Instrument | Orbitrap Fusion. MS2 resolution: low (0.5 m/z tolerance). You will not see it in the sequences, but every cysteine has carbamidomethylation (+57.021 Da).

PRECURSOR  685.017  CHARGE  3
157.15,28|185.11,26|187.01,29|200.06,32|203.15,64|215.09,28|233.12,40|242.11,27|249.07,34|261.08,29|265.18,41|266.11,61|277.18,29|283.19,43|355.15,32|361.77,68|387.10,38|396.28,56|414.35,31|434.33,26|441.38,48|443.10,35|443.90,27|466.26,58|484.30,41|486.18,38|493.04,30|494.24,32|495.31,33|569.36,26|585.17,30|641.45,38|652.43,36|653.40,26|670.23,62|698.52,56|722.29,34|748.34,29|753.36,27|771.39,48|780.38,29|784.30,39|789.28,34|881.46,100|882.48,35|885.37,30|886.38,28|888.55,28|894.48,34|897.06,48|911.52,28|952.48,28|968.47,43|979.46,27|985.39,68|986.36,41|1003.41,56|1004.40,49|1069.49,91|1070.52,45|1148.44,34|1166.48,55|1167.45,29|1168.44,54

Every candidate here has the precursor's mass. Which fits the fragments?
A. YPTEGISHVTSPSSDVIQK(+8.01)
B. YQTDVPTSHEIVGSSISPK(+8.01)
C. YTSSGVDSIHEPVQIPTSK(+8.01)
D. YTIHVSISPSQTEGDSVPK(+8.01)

Answer: A
Per candidate, the matched b and y ions number 22 for A, 1 for B, 5 for C and 6 for D.

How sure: 99%
Peak annotations:
a2	233.12
b2	261.08
y2-H2O	265.18
y2	283.19
y3	396.28
b8-H2O++	434.33
b9++	493.04
y4	495.31
y11++	585.17
b14++	722.29
b7	748.34
y14++	753.36
y7	784.30
y8	881.46
y8 13C	882.48
b8	885.37
y17++	897.06
y9	968.47
y10	1069.49
y10 13C	1070.52
y11	1168.44